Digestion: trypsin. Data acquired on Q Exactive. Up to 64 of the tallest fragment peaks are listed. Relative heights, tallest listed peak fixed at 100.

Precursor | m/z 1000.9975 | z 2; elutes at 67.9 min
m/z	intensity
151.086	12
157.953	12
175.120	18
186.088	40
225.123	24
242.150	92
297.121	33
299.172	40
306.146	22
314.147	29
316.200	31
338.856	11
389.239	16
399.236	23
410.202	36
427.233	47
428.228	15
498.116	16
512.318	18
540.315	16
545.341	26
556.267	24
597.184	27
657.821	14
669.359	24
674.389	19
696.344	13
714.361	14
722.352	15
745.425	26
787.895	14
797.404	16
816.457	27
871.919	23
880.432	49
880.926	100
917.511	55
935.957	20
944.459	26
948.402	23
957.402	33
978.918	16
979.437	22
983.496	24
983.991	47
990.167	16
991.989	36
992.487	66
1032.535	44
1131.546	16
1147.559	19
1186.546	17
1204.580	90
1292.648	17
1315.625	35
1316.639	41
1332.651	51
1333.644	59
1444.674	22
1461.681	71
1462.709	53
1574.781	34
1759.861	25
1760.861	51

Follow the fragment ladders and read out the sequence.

In neutral form, the 2+ precursor at m/z 1000.9975 has a mass of 1999.980 Da.

We read the y series from the C-terminus, starting from water plus a proton (19.018):
y(n) 389.239: +370.221 = an open gap
y(n) 545.341: +156.102 = R
y(n) 674.389: +129.048 = E
y(n) 745.425: +71.036 = A
y(n) 816.457: +71.032 = A
y(n) 917.511: +101.054 = T
y(n) 1032.535: +115.024 = D
y(n) 1147.559: +115.024 = D
y(n) 1204.580: +57.021 = G
y(n) 1332.651: +128.071 = Q
y(n) 1461.681: +129.030 = E
y(n) 1574.781: +113.100 = L/I
y(n) 1759.861: +185.080 = a gap that may be A + N, or G + Q (this step gives no order)
Delta mass, final y ion to intact peptide (MH+): 241.13 = a gap that may be L/I + Q (this step gives no order)

Reading the b ions from the N-terminus, with a proton (1.007) as the start:
b2 242.150: +241.143 = a gap that may be L/I + Q (this step gives no order)
b3 299.172: +57.022 = G
b4 427.233: +128.061 = Q
b5 540.315: +113.082 = L/I
b6 669.359: +129.044 = E
b7 797.404: +128.045 = Q

From these steps alone: {241.143}GQLEQGDDTAAER{370.221}. Leu and Ile weigh the same, so both are written L.

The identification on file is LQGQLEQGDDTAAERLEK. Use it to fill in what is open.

241.143 = LQ (calculated 241.143)
370.221 = LEK (calculated 370.222)
Its calculated mass is 1999.981 Da, and the precursor gives 1999.980.

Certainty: 99%
Fragment annotation:
| m/z | ion |
|---|---|
| 880.926 | y16++ M+1 |
| 242.150 | b2 |
| 1204.580 | y11 |
| 1461.681 | y13 |
| 992.487 | p-NH3++ |
| 1333.644 | y12 M+1 |
| 917.511 | y8 |
| 1760.861 | y16 M+1 |
| 1332.651 | y12 |
| 880.432 | y16++ |
| 427.233 | b4 |
| 1032.535 | y9 |
| 1316.639 | y12-NH3 M+1 |
| 299.172 | b3 |
| 186.088 | int QG |
| 410.202 | b4-NH3 |
| 991.989 | p-H2O++ |
| 1315.625 | y12-NH3 |
| 1574.781 | y14 |
| 314.147 | int QGQ |
| 816.457 | y7 |
| 745.425 | y6 |
| 545.341 | y4 |
| 944.459 | y17++ |
| 1759.861 | y16 |
| 669.359 | b6 |
| 225.123 | b2-NH3 |
| 399.236 | a4 |
| 871.919 | y16-NH3++ |
| 1444.674 | y13-NH3 |
| 935.957 | y17-NH3++ |
| 1147.559 | y10 |
| 674.389 | y5 |
| 512.318 | a5 |
| 540.315 | b5 |
| 797.404 | b7 |
| 389.239 | y3 |
| 722.352 | y13-H2O++ |
| 428.228 | int AAER |
| 657.821 | y12-H2O++ |
| 787.895 | y14++ |